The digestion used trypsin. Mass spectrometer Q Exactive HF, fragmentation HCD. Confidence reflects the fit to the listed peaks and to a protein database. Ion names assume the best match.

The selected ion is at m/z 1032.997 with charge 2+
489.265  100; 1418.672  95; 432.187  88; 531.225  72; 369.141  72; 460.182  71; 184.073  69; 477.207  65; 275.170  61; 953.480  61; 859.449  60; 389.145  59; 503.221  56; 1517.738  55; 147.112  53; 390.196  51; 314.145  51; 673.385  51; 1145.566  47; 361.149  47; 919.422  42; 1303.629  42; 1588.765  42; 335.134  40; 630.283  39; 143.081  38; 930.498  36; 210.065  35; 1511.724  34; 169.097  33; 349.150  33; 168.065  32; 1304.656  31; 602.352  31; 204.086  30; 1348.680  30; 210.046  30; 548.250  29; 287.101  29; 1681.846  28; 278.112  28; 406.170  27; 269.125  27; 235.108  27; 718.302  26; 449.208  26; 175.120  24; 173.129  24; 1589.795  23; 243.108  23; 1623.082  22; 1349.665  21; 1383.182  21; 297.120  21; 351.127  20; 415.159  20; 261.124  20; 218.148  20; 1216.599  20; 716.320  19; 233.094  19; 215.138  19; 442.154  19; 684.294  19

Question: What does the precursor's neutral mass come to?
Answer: (m/z − 1.00728) × 2 = 2063.979 Da.

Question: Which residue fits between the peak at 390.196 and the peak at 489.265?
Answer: With a residue mass of 99.068, valine (V) matches the gap of 99.069.

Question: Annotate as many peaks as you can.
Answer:
| m/z | ion |
|---|---|
| 147.112 | y(1) +K |
| 218.148 | y(2) +A |
| 275.170 | y(3) +G |
| 390.196 | y(4) +D |
| 489.265 | y(5) +V |
| 602.352 | y(6) +I |
| 673.385 | y(7) +A |
| 859.449 | y(9) +GE |
| 1145.566 | y(12) +NTA |
| 1216.599 | y(13) +A |
| 1303.629 | y(14) +S |
| 1418.672 | y(15) +D |
| 1517.738 | y(16) +V |
| 1588.765 | y(17) +A |
| 143.081 | b(2) +AA |
| 314.145 | b(4) +GN |
| 477.207 | b(5) +Y |
| 548.250 | b(6) +A |
| 297.120 | b(4)-NH3 |
| 460.182 | b(5)-NH3 |
| 630.283 | b(7)-NH3 |
| 235.108 | internal YA |
| 243.108 | internal AGN |
| 278.112 | internal NY |
| 335.134 | internal GNY |
| 349.150 | internal NYA |
| 406.170 | internal AGNY |

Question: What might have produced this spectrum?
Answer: AAGNYAVDSANTAGEAIVDGAK
Reliability: 99%
Other contenders: none close